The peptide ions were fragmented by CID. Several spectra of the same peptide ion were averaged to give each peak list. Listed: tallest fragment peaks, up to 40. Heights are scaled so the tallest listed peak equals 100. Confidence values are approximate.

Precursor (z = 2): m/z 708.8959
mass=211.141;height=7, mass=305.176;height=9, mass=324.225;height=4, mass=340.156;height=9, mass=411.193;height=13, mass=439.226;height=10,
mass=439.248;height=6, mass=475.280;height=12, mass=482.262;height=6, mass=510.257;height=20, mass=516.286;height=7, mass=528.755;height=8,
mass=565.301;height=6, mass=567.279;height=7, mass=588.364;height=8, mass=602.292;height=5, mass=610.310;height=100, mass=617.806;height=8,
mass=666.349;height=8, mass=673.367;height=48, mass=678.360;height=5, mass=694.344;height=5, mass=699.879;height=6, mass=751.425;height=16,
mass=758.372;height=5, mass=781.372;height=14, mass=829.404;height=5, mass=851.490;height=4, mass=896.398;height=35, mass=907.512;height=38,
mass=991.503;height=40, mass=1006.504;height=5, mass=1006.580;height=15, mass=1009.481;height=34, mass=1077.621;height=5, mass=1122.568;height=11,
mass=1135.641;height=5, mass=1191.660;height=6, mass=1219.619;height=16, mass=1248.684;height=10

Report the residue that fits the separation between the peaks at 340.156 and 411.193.
The residue mass of alanine (A) is 71.037, which matches the gap of 71.037.

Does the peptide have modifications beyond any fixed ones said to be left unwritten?
The answer is no.

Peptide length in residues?
16 amino acid residues.

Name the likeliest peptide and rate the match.
APGGGAVGVYLGITGK
Probability: 0.99

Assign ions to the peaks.
305.176 [y3] | 340.156 [b5] | 411.193 [b6] | 439.226 [PGGGAV internal] | 475.280 [y5] | 482.262 [a7] | 510.257 [b7] | 567.279 [b8] | 588.364 [y6] | 666.349 [b9] | 673.367 [y15++] | 699.879 [precursor-H2O++] | 751.425 [y7] | 829.404 [b10] | 907.512 [y9] | 1006.580 [y10] | 1077.621 [y11] | 1191.660 [y13] | 1248.684 [y14]